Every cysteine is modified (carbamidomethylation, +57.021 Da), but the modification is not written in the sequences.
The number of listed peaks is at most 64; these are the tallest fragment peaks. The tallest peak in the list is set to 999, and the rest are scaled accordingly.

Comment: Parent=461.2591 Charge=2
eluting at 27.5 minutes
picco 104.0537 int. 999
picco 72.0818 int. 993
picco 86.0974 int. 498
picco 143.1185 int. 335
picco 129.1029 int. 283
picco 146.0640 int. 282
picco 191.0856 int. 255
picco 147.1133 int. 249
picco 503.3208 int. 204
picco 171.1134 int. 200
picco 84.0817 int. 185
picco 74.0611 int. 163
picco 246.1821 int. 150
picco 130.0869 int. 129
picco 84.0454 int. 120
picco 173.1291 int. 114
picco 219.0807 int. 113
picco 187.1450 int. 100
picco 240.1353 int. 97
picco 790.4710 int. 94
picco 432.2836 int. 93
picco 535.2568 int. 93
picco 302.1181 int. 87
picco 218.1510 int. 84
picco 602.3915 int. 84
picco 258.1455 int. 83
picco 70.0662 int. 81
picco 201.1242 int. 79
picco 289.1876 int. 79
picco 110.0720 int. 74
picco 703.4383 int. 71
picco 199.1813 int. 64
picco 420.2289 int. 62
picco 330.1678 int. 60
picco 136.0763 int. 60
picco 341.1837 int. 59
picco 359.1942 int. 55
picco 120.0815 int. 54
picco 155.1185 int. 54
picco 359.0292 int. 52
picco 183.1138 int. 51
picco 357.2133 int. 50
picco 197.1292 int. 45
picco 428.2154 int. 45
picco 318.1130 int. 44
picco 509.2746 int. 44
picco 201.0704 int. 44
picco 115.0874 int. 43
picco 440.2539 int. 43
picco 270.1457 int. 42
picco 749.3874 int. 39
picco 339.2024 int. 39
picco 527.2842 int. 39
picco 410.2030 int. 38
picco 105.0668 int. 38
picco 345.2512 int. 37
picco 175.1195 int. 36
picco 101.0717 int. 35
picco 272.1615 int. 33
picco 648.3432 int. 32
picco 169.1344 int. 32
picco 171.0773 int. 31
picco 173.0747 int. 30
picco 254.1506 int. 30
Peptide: MSTVASVVK [confident, 99%]
Share of listed intensity explained: 68%; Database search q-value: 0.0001; Protein match: ATP synthase subunit alpha (atpA, Q1Q3H2); Residues: 202-210
Ion assignments:
  72.0818 immonium V
  74.0611 immonium T
  84.0817 immonium K-NH3
  104.0537 immonium M
  129.1029 y1-H2O
  130.0869 y1-NH3
  143.1185 internal VA-CO
  147.1133 y1
  171.1134 internal VA
  173.1291 internal TV-CO
  183.1138 internal TV-H2O
  191.0856 a2
  201.0704 b2-H2O
  201.1242 internal TV
  219.0807 b2
  240.1353 internal VAS-H2O
  246.1821 y2
  254.1506 internal TVA-H2O
  258.1455 internal VAS
  272.1615 internal TVA
  302.1181 b3-H2O
  345.2512 y3
  357.2133 internal VASV
  359.1942 internal STVA
  432.2836 y4
  503.3208 y5
  602.3915 y6
  703.4383 y7
  790.4710 y8

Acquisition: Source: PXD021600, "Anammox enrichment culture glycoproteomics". The study covers Candidatus Kuenenia stuttgartensis and Candidatus Brocadia sapporoensis. The study characterises the surface-layer protein glycosylation of anammox bacteria, mainly Ca. Kuenenia stuttgartiensis, using a new untargeted glycoproteomics approach that bins glycan masses from high-resolution shotgun proteomics data. Enrichment culture biomass and a gel-isolated putative surface-layer protein of Ca. Brocadia sapporoensis were analysed. Experimental condition: material: enrichment culture biomass. Protein digestion was performed with trypsin. Peptides were fragmented with HCD and the spectra were recorded on Q Exactive.